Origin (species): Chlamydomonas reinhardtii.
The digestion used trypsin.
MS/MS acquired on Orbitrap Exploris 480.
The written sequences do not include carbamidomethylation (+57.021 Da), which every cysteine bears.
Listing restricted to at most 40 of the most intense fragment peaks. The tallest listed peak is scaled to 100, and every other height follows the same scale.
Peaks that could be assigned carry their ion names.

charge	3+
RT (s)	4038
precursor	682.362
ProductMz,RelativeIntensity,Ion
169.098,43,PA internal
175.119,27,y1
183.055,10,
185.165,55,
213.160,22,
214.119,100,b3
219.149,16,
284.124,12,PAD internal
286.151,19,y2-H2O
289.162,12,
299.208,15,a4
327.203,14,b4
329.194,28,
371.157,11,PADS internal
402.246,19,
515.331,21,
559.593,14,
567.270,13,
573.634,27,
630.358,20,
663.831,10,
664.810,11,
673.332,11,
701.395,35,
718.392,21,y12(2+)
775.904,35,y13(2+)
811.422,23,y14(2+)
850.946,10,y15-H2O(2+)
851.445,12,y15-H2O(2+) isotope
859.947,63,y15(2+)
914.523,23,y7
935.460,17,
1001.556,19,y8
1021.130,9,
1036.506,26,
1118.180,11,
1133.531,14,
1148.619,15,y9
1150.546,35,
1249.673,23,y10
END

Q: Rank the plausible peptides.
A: {"AAALPADSVTFSPKWAKER": 0.90}